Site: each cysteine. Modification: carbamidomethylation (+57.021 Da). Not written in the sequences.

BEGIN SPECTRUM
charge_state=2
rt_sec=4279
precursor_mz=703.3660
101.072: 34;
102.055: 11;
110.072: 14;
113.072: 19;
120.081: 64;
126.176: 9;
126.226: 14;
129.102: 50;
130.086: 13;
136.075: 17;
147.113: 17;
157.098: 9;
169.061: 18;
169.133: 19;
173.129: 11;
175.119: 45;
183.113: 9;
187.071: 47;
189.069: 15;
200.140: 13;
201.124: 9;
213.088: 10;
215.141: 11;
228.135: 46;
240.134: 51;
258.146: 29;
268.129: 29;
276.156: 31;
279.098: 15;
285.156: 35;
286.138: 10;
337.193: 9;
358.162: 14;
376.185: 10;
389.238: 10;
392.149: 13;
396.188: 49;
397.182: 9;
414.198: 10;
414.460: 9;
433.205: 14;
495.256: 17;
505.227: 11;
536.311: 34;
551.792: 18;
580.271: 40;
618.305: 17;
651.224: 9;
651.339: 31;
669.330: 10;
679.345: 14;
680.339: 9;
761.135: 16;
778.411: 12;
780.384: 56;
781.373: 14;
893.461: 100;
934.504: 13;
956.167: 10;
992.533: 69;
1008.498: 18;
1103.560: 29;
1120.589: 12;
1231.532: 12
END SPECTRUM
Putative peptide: EGVQVLEDFLEK (confidence 0.99)
Explained intensity: 65%
Bonds covered: 10 of 11
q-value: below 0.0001
Source protein: LD23619p (Ude, Q961C4)
Position in protein: 186-197
Protein's organism: Drosophila melanogaster
Fragment ions:
- y7, 893.461
- y8, 992.533
- imm F, 120.081
- y6, 780.384
- y1-H2O, 129.102
- b4-H2O, 396.188
- b2, 187.071
- int VQ, 228.135
- int GVQ, 285.156
- imm Q, 101.072
- y4, 536.311
- y2, 276.156
- y5, 651.339
- b3-H2O, 268.129
- a3, 258.146
- y9-NH3, 1103.560
- y9-H2O 2+, 551.792
- b2-H2O, 169.061
- y1, 147.113
- b5-H2O, 495.256
- int LED, 358.162
- int EDF, 392.149
- int VQ-CO, 200.140
- y1-NH3, 130.086
- y9, 1120.589
- int LEDF, 505.227
- a1, 102.055
- b3, 286.138
- int DFL, 376.185
- b4, 414.198
- y3, 389.238
- int GV, 157.098

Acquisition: Source species: Drosophila melanogaster. Sample details: material: flight muscle. Digestion enzyme: trypsin. Fragmentation was carried out by HCD, with Q Exactive HF as the instrument.